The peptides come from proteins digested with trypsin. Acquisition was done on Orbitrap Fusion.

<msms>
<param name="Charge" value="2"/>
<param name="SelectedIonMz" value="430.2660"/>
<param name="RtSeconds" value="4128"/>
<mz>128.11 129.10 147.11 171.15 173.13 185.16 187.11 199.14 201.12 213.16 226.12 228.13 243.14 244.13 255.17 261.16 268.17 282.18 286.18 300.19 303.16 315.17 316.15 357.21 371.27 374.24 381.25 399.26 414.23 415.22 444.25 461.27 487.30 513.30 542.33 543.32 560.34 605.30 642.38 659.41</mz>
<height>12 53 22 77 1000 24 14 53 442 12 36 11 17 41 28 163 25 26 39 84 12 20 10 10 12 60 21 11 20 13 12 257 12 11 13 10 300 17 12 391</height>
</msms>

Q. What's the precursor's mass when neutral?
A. That works out to 858.517 Da: (m/z − 1.00728) × 2.

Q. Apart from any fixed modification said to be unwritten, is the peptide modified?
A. Nope.

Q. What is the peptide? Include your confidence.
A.
1) SLVVSLNK 0.99

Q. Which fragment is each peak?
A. a2 (173.13); b2 (201.12); y6 (659.41); y5 (560.34); y4 (461.27); y2 (261.16); b3 (300.19); int VV-CO (171.15); y3 (374.24); int VV (199.14); y1-H2O (129.10); y2-NH3 (244.13); int VVS (286.18); b3-H2O (282.18); int VVS-H2O (268.17); int LV-CO (185.16); y1 (147.11); b4-H2O (381.25); int SLN (315.17); int VSLN (414.23); y2-H2O (243.14); int VS (187.11); y5-H2O (542.33); y6-NH3 (642.38); int LV (213.16); y4-NH3 (444.25); a4 (371.27); int LN (228.13); b4 (399.26); y5-NH3 (543.32); y3-NH3 (357.21)

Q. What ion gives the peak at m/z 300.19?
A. m/z 300.19 is labelled b3, which refers to the first 3 residues (SLV), charge 1+.